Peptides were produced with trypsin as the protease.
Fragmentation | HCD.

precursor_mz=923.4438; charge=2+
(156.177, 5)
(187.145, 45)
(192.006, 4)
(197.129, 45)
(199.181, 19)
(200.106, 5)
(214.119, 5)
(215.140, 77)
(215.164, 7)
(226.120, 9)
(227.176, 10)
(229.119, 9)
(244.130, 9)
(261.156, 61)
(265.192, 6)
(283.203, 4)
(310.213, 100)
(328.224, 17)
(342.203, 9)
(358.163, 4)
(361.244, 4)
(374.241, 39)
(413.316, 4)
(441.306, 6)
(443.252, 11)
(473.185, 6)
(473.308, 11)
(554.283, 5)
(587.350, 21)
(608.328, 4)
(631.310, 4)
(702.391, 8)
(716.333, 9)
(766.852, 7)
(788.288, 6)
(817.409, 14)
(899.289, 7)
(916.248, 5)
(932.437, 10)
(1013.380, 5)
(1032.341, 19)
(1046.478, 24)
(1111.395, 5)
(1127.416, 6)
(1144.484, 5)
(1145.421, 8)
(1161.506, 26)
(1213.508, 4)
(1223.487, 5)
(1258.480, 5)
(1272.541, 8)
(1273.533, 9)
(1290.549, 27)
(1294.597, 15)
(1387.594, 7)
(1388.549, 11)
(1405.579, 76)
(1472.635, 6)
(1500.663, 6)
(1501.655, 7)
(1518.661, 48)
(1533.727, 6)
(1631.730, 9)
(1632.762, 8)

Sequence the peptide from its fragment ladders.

The precursor is at m/z 923.4438, its charge is 2+, and its neutral mass is 1844.873 Da.

The y series is read from the C-terminus and starts from water plus a proton (19.018):
y2 261.156: +242.138 = possibly E + L/I, or K + N (order not shown)
y3 374.241: +113.085 = L/I
y4 473.308: +99.067 = V
y5 587.350: +114.042 = N
y7 817.409: +230.059 = possibly D + D
y8 932.437: +115.028 = D
y9 1046.478: +114.041 = N
y10 1161.506: +115.028 = D
y11 1290.549: +129.043 = E
y12 1405.579: +115.030 = D
y13 1518.661: +113.082 = L/I
y14 1631.730: +113.069 = L/I
The last y ion falls 214.15 short of MH+, which corresponds to possibly L/I + T (order not shown)

Reading from the N-terminal end, the b series starts at a proton (1.007):
b2 215.140: +214.133 = possibly L/I + T (order not shown)
b3 328.224: +113.084 = L/I
b4 441.306: +113.082 = L/I
b? 1472.635: +1031.329 = a stretch of undetermined residues
What is left from the last b ion to MH+ less water: 355.23 = a stretch of undetermined residues

Result: [gap 214.133]LLDEDND[gap 230.059]NVL[gap 242.138], incomplete where a mass is shown. Read L as L or I.

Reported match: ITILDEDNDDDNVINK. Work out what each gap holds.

IT accounts for the 214.133 gap (calc. 214.132).
DD accounts for the 230.059 gap (calc. 230.054).
NK accounts for the 242.138 gap (calc. 242.138).
Whole peptide: calculated 1844.864 Da, measured 1844.873.

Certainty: confident
Explained peaks: [(261.156, "y(2)+"), (374.241, "y(3)+"), (473.308, "y(4)+"), (587.350, "y(5)+"), (817.409, "y(7)+"), (932.437, "y(8)+"), (1046.478, "y(9)+"), (1161.506, "y(10)+"), (1290.549, "y(11)+"), (1405.579, "y(12)+"), (1518.661, "y(13)+"), (1631.730, "y(14)+"), (215.140, "b(2)+"), (328.224, "b(3)+"), (441.306, "b(4)+"), (1472.635, "b(13)+"), (244.130, "y(2)-NH3+"), (1272.541, "y(11)-H2O+"), (1273.533, "y(11)-NH3+"), (1388.549, "y(12)-NH3+"), (1500.663, "y(13)-H2O+"), (197.129, "b(2)-H2O+"), (310.213, "b(3)-H2O+"), (187.145, "a(2)+"), (413.316, "a(4)+"), (199.181, "internal-IL-CO"), (214.119, "internal-NV"), (227.176, "internal-IL"), (229.119, "internal-LD"), (342.203, "internal-ILD"), (358.163, "internal-LDE"), (443.252, "internal-TILD"), (1501.655, "y(13)-H2O+ isotope")]